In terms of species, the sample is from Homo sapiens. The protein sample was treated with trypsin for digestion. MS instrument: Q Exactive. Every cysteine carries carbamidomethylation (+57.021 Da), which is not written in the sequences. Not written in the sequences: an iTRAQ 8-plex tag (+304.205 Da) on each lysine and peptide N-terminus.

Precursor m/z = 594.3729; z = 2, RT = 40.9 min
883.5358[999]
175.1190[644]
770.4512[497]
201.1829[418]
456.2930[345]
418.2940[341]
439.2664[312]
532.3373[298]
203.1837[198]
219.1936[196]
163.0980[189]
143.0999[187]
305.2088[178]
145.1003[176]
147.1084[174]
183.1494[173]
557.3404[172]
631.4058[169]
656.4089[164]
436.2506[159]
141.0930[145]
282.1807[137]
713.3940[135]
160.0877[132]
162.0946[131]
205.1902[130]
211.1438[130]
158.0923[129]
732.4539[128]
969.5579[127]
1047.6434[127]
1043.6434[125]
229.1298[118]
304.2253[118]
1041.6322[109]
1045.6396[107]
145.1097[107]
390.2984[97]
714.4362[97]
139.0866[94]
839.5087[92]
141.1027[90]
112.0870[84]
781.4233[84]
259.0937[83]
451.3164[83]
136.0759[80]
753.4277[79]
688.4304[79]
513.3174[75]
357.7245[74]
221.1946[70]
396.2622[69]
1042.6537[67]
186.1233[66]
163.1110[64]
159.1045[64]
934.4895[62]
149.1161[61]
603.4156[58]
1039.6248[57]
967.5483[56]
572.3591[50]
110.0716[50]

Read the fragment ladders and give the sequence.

Precursor: m/z 594.3729; charge: 2+; neutral mass: 1186.731 Da.

y ions read from the C-terminal end; the starting point is water plus a proton (19.018):
y1 175.1190: +156.1012 = R
y ion 456.2930: +281.1740 = a gap, not read here
y ion 557.3404: +101.0474 = T
y ion 656.4089: +99.0685 = V
y ion 770.4512: +114.0423 = N
Intact peptide (MH+) less the final y ion: 417.29 = L/I with the terminal +304.21

We read the b series from the N-terminus, starting from a proton (1.007):
b1 418.2940: +417.2867 = L/I with the terminal +304.21
b2 532.3373: +114.0433 = N
b3 631.4058: +99.0685 = V
b4 732.4539: +101.0481 = T

Reading, N- to C-terminus: LNVT[281.1740 Da]R (unresolved stretches are given as masses). Mass does not tell L from I, so L stands for either.

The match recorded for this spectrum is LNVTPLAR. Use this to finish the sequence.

Gap 281.1740 -> PLA (281.174)
Peptide mass: 1186.734 Da (calculated).

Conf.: confident, 99%
Fragment matches:
ion	m/z
y1+	175.12
y7+	770.45
y4+	456.29
b1+	418.29
y4-NH3+	439.27
b2+	532.34
y5+	557.34
b3+	631.41
y6+	656.41
int PLA	282.18
y1-NH3+	158.09
b4+	732.45
y2-NH3+	229.13
a1+	390.30
imm R-NH3	112.09
y7-NH3+	753.43
a3+	603.42